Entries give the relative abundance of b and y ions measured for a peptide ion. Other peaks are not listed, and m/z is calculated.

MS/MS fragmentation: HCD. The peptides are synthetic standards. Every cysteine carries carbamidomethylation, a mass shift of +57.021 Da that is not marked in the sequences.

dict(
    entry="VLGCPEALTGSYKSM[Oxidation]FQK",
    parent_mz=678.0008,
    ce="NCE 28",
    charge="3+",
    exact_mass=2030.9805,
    ions=[(801.895, 1.00, "y14++"), (910.421, 0.81, "y16++"), (213.160, 0.24, "b2"), (966.963, 0.10, "y17++"), (1091.519, 0.08, "y9"), (1192.567, 0.08, "y10"), (881.911, 0.07, "y15++"), (270.181, 0.06, "b3"), (688.848, 0.06, "y12++"), (430.212, 0.05, "b4"), (656.307, 0.05, "y5"), (784.402, 0.04, "y6"), (879.415, 0.04, "b16++"), (147.113, 0.03, "y1"), (596.787, 0.03, "y10++"), (753.369, 0.03, "y13++"), (1305.651, 0.03, "y11"), (653.329, 0.02, "y11++"), (947.466, 0.02, "y7"), (1034.498, 0.02, "y8"), (1376.688, 0.02, "y12")]
)

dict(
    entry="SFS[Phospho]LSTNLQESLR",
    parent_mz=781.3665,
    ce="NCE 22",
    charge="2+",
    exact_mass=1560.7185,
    ions=[(1047.543, 1.00, "y9"), (960.511, 0.58, "y8"), (632.336, 0.45, "y5"), (859.463, 0.37, "y7"), (504.278, 0.27, "y4"), (745.420, 0.24, "y6"), (375.235, 0.21, "y3"), (664.316, 0.19, "y11++"), (235.108, 0.16, "b2"), (402.106, 0.16, "b3"), (175.119, 0.15, "y1"), (1160.627, 0.15, "y10"), (1327.625, 0.14, "y11"), (602.222, 0.11, "b5"), (930.397, 0.08, "b8"), (1187.498, 0.08, "b10"), (288.203, 0.07, "y2"), (737.851, 0.05, "y12++"), (1058.455, 0.05, "b9")]
)

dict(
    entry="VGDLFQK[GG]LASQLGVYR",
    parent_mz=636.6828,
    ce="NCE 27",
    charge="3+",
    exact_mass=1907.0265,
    ions=[(494.272, 1.00, "y4"), (822.447, 0.61, "y7"), (607.356, 0.50, "y5"), (893.484, 0.44, "y8"), (762.420, 0.33, "y12++"), (272.124, 0.28, "b3"), (904.986, 0.23, "y15++"), (735.415, 0.21, "y6"), (624.857, 0.15, "y10++"), (876.476, 0.14, "y14++"), (902.473, 0.14, "b7"), (660.335, 0.13, "b6"), (688.886, 0.13, "y11++"), (532.277, 0.12, "b5"), (1006.568, 0.12, "y9"), (338.182, 0.11, "y2"), (385.208, 0.11, "b4"), (1086.594, 0.09, "b9"), (157.097, 0.07, "b2"), (437.251, 0.07, "y3"), (736.399, 0.07, "b13++"), (1015.557, 0.07, "b8"), (651.346, 0.06, "b11++"), (818.962, 0.06, "y13++"), (175.119, 0.05, "y1"), (543.801, 0.05, "b9++"), (707.888, 0.05, "b12++"), (411.727, 0.04, "y7++"), (451.740, 0.04, "b7++"), (508.282, 0.04, "b8++"), (587.317, 0.03, "b10++"), (1173.626, 0.03, "b10"), (304.182, 0.02, "y5++"), (368.211, 0.02, "y6++"), (503.788, 0.02, "y9++"), (867.465, 0.02, "b15++"), (1301.685, 0.02, "b11"), (447.246, 0.01, "y8++")]
)

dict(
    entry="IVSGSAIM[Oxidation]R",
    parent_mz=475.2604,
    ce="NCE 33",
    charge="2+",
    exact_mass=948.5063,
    ions=[(737.361, 1.00, "y7"), (213.160, 0.26, "b2"), (175.119, 0.17, "y1"), (650.329, 0.12, "y6"), (836.429, 0.11, "y8"), (435.238, 0.06, "y3"), (506.276, 0.06, "y4"), (593.308, 0.06, "y5")]
)

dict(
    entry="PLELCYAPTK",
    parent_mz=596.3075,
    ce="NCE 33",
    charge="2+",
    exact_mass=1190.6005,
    ions=[(345.213, 1.00, "y3"), (981.471, 0.85, "y8"), (211.144, 0.63, "b2"), (340.187, 0.50, "b3"), (852.428, 0.43, "y7"), (1094.555, 0.40, "y9"), (739.344, 0.36, "y6"), (416.250, 0.27, "y4"), (147.113, 0.20, "y1"), (579.314, 0.16, "y5"), (453.271, 0.12, "b4"), (248.160, 0.11, "y2"), (847.402, 0.08, "b7"), (613.301, 0.06, "b5"), (776.365, 0.05, "b6"), (426.718, 0.01, "y7++"), (1045.502, 0.01, "b9")]
)

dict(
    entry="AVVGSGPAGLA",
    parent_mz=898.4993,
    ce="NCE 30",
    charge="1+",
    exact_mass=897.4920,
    ions=[(428.250, 1.00, "y5"), (485.272, 0.49, "y6"), (639.346, 0.35, "b8"), (629.325, 0.26, "y8"), (696.367, 0.23, "b9"), (809.452, 0.21, "b10"), (728.394, 0.15, "y9"), (572.304, 0.11, "y7"), (171.113, 0.09, "b2"), (414.235, 0.09, "b5"), (260.160, 0.07, "y3"), (471.256, 0.07, "b6")]
)

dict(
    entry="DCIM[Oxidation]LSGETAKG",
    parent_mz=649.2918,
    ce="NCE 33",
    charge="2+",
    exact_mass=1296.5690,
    ions=[(276.065, 1.00, "b2"), (649.315, 0.49, "y7"), (389.149, 0.31, "b3"), (204.134, 0.29, "y2"), (762.399, 0.27, "y8"), (909.435, 0.23, "y9"), (536.184, 0.18, "b4"), (376.219, 0.17, "y4"), (562.283, 0.15, "y6"), (275.171, 0.13, "y3"), (1022.519, 0.08, "y10"), (505.262, 0.04, "y5"), (511.763, 0.04, "y10++"), (455.221, 0.02, "y9++"), (591.778, 0.01, "y11++")]
)

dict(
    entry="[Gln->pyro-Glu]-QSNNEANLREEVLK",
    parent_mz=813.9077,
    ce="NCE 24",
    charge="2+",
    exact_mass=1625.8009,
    ions=[(260.197, 1.00, "y2"), (147.113, 0.81, "y1"), (1367.619, 0.78, "b12"), (1480.703, 0.62, "b13"), (1268.550, 0.50, "b11"), (556.200, 0.46, "b5"), (359.265, 0.39, "y3"), (634.779, 0.29, "b11++"), (536.311, 0.26, "y9++"), (488.308, 0.23, "y4"), (1071.616, 0.21, "y9"), (427.157, 0.19, "b4"), (773.452, 0.16, "y6"), (1000.579, 0.16, "y8"), (627.237, 0.14, "b6"), (854.364, 0.14, "b8"), (657.854, 0.13, "y11++"), (684.313, 0.13, "b12++"), (1139.508, 0.12, "b10"), (1010.465, 0.11, "b9"), (886.536, 0.10, "y7"), (600.833, 0.08, "y10++"), (617.350, 0.08, "y5"), (570.257, 0.06, "b10++"), (1200.658, 0.03, "y10"), (313.114, 0.02, "b3")]
)